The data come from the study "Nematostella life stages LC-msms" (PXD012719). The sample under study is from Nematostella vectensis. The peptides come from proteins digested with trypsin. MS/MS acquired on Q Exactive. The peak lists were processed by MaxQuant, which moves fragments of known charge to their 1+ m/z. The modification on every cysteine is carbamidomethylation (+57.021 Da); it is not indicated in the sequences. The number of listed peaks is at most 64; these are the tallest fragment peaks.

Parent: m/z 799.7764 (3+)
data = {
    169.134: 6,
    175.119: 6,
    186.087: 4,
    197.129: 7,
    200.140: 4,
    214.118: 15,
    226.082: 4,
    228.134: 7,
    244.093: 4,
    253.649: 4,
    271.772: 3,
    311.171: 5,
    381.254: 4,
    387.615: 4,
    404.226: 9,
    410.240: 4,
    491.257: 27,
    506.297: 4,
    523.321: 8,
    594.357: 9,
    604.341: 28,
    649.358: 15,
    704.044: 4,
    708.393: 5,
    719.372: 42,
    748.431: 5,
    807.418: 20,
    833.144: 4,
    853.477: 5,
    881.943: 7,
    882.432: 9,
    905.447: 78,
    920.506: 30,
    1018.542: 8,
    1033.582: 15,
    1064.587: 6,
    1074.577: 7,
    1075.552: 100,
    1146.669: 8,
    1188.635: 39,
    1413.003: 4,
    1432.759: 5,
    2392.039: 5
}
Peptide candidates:
- VNPVLATASLSGVLGLWDLSTQR [secure]
Elemental formula: C107H177N29O33 | Theoretical neutral mass: 2396.3064 Da | Precursor error: +0.4 ppm | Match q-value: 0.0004 | From protein: Angio-associated migratory cell protein (NEMVEDRAFT_v1g171651, A7SKP0) | Precursor neutral mass: 2396.307 Da
Annotated peaks: 169.134 int(PV-CO) | 175.119 y1 | 197.129 int(PV) | 214.118 b2 | 311.171 b3 | 404.226 y3 | 410.240 b4 | 491.257 y4 | 506.297 b5-NH3 | 523.321 b5 | 594.357 b6 | 604.341 y5 | 719.372 y6 | 748.431 b8-H2O | 853.477 b9 | 905.447 y7 | 1075.552 y9 | 1188.635 y10